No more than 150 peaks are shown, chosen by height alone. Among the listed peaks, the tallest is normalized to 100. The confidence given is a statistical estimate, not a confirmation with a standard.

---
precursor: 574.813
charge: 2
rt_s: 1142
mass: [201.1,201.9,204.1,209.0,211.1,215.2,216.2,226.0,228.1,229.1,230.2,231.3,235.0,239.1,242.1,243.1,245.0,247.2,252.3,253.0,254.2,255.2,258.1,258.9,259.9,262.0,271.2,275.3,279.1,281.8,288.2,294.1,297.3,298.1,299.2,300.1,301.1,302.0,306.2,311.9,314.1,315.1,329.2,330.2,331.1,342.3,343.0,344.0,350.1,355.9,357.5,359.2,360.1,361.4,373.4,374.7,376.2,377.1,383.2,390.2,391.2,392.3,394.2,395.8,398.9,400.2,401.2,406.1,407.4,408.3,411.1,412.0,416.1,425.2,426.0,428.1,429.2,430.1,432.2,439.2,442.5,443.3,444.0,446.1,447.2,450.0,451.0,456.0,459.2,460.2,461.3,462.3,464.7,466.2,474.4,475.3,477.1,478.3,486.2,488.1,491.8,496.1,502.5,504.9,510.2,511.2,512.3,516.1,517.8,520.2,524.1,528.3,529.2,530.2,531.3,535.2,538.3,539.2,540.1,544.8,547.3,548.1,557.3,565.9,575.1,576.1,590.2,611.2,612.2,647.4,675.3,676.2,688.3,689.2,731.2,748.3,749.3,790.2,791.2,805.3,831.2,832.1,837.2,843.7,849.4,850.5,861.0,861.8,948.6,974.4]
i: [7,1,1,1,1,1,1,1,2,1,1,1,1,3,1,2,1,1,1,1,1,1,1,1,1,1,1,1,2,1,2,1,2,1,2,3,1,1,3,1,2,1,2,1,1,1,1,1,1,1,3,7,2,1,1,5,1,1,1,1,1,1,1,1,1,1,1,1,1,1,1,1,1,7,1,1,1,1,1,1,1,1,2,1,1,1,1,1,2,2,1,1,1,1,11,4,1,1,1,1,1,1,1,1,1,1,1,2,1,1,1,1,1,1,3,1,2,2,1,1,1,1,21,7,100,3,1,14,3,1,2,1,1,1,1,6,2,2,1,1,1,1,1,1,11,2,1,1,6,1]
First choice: SLVTHHDALR
Estimated probability: 99%
Share of listed intensity explained: 31% | Protein: Plipastatin synthase subunit B (ppsB, P39846) | Organism: Bacillus subtilis | Observed mass: 1147.611 Da | Stretches of unproven order: L9-R10
Peak identities:
288.2	y2
359.2	y3
611.2	y5
306.2	y5^2
748.3	y6
374.7	y6^2
849.4	y7
425.2	y7^2
948.6	y8
531.3	y9^2
201.1	b2
300.1	b3
401.2	b4
538.3	b5
675.3	b6
790.2	b7
383.2	b4-H2O
474.4	y8^2 or y4
565.9	precursor-H2O^2
360.1	y3+i
612.2	y5+i
676.2	b6+i
749.3	y6+i
791.2	b7+i
850.5	y7+i

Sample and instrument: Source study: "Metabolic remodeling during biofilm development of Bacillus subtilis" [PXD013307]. Source species: Bacillus subtilis subsp. subtilis NCIB 3610 = ATCC 6051 = DSM 10. Sample conditions: strain: NCIB 3610; material: pellicle biofilm cells; time: 32 h. For digestion, trypsin was used. Fragmentation: HCD. Fragments were measured at unit resolution, so match them within 0.5 m/z.